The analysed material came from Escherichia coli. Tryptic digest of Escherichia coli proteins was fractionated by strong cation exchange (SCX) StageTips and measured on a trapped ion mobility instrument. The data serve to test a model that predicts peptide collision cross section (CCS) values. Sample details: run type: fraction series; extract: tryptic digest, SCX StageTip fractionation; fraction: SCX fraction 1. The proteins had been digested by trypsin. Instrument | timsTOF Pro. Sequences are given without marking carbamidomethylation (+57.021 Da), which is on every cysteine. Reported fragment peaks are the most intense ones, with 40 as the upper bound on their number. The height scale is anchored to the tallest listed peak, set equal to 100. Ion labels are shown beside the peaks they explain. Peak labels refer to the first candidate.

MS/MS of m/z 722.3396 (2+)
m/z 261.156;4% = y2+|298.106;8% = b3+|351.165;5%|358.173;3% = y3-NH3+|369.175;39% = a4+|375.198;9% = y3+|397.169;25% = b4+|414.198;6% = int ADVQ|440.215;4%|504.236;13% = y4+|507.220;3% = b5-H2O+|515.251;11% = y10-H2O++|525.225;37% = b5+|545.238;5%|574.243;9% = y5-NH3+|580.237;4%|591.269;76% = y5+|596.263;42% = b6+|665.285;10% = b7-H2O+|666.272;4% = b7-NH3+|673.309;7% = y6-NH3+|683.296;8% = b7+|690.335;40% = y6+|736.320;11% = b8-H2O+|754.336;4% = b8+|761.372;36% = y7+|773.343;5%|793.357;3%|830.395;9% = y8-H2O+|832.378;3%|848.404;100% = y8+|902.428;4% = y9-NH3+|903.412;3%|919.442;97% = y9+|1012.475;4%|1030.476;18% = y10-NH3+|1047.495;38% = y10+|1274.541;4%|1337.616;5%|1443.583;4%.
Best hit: (-17.03)-QADVQASAVSENNK
Match probability: 0.99
Monoisotopic mass: 1442.6638 Da; Precursor error: +0.6 ppm; Bonds covered: 10 of 13; Source protein: Cytochrome c peroxidase Ccp (ccp, P37197); Location: 36-49; Species: Escherichia coli; Order not fixed by the main ion series: Q1-D3, N13-K14